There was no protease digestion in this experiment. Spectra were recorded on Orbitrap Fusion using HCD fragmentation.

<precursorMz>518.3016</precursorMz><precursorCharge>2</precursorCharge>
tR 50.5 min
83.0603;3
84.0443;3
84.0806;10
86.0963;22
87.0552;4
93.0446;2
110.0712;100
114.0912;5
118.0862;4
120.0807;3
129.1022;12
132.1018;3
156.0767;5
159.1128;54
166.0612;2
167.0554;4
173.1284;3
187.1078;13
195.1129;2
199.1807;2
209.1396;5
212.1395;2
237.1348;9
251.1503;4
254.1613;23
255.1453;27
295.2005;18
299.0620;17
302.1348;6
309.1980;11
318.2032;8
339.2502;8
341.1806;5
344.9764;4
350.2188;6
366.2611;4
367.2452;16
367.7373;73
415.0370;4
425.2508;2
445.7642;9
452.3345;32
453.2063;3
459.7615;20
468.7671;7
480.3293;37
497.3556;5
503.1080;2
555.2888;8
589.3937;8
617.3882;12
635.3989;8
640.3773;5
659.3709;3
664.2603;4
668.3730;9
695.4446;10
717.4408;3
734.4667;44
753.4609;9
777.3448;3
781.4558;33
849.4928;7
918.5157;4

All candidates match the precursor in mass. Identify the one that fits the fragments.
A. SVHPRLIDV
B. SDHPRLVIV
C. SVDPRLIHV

C
The b and y ions that match come to 6 for A, 3 for B and 13 for C.

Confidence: almost certain
Labelled peaks: [(118.09, "y1"), (255.15, "y2"), (734.47, "y6"), (367.74, "y6^2"), (849.49, "y7"), (425.25, "y7^2"), (187.11, "b2"), (302.13, "b3"), (555.29, "b5"), (668.37, "b6"), (781.46, "b7"), (918.52, "b8"), (459.76, "b8^2"), (237.13, "y2-H2O"), (350.22, "y3-H2O"), (717.44, "y6-NH3"), (159.11, "a2"), (640.38, "a6"), (753.46, "a7"), (251.15, "internal-IH"), (254.16, "internal-PR"), (367.25, "internal-PRL"), (480.33, "internal-PRLI"), (617.39, "internal-PRLIH"), (86.10, "imm(L/I)"), (110.07, "imm(H)")]